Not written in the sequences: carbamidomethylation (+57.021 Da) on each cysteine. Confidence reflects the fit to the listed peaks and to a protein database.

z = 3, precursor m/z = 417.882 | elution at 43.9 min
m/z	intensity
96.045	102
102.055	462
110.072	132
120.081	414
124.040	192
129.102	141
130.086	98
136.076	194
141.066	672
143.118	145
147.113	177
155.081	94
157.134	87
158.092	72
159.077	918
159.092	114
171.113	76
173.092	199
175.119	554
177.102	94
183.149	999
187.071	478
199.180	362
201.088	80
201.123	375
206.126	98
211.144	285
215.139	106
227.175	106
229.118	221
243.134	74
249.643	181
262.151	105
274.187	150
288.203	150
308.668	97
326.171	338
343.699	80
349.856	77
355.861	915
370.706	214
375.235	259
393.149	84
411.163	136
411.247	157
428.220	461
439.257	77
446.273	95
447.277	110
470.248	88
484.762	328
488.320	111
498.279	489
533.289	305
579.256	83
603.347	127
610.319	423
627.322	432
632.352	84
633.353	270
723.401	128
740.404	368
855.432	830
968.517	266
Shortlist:
1. GEPLDLESHVR | confident
Elemental formula: C53H86N16O19
Monoisotopic mass: 1250.6255 Da
Order taken from the database: G1-E2
Peaks accounted for:
mz,ion
159.077,a2
355.861,y9^3
855.432,y7
175.119,y1
498.279,y4
187.071,b2
102.055,immonium E
428.220,y7^2
627.322,y5
740.404,y6
326.171,int. PLD
484.762,y8^2
533.289,y9^2
968.517,y8
370.706,y6^2
249.643,y4^2
411.247,y3
274.187,y2
110.072,immonium H
206.126,y3^2
439.257,int. PLDL
158.092,y1-17

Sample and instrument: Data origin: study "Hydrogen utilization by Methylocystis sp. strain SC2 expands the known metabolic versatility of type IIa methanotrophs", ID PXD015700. Sample source (organism): Methylocystis hydrogenophila. The study tests whether the type IIa methanotroph Methylocystis sp. strain SC2 can use hydrogen together with methane to raise biomass and protein yield. Cultures were grown at different CH4/O2 ratios with or without added H2, and their proteomes were compared by label-free proteomics. Experimental condition: strain: SC2; material: cells. Enzyme used for proteolysis: trypsin. Data acquired on Q Exactive.